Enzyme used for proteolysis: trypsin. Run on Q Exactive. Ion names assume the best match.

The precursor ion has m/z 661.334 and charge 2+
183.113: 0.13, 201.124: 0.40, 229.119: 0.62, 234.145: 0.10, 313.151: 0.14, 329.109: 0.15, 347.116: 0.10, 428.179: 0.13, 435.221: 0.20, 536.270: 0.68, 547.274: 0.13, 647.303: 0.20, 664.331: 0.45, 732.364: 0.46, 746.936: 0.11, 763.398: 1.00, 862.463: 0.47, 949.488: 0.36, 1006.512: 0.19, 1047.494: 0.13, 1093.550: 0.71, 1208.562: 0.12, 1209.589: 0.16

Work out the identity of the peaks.
m/z 234.145: y2
m/z 435.221: y5
m/z 536.270: y6
m/z 664.331: y7
m/z 763.398: y8
m/z 862.463: y9
m/z 949.488: y10
m/z 1006.512: y11
m/z 1093.550: y12
m/z 547.274: y12²⁺
m/z 1208.562: y13
m/z 229.119: b2
m/z 647.303: y7-NH3
m/z 201.124: a2

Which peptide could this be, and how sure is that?
1) IDSGSVVQTGSGSK, probability 99%

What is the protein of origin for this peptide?
Uncharacterized protein (THAPSDRAFT_10647, B8CE49, Thalassiosira pseudonana), residues 1559 to 1572.

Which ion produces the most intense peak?
The peak at m/z 763.398 comes from y8, that is, the last 8 residues (VQTGSGSK), charge 1+.

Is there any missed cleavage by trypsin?
The peptide contains none.

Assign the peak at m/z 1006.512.
m/z 1006.512, ion y11, the last 11 residues (GSVVQTGSGSK), charge 1+.